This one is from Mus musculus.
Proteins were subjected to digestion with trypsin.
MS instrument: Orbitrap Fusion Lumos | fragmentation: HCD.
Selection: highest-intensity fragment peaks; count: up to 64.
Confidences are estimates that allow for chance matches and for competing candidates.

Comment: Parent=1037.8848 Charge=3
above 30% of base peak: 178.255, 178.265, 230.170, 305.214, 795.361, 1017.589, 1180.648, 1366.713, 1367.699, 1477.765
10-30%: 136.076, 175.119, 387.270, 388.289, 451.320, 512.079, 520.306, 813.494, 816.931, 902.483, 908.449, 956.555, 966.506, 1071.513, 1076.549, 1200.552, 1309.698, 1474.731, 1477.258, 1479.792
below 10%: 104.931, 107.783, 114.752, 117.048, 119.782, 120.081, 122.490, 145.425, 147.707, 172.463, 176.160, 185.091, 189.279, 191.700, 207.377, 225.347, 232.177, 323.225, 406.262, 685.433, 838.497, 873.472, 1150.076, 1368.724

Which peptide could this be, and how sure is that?
1. [TMTpro]-TNC[Carbamidomethyl]DLYEK[TMTpro]LGEYGFQNAILVR - 0.99

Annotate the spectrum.
175.119 = y1+; 387.270 = y3+; 685.433 = y6+; 813.494 = y7+; 1017.589 = y9+; 1180.648 = y10+; 1309.698 = y11+; 1366.713 = y12+; 1479.792 = y13+; 956.555 = y14++; 406.262 = b1+; 520.306 = b2+; 795.361 = b4+; 908.449 = b5+; 1071.513 = b6+; 1200.552 = b7+; 816.931 = b8++; 873.472 = b9++; 966.506 = b11++; 1076.549 = b13++; 1150.076 = b14++; 838.497 = LYEK[TMTpro] internal; 120.081 = imm F; 136.076 = imm Y; 305.214 = cleaved tag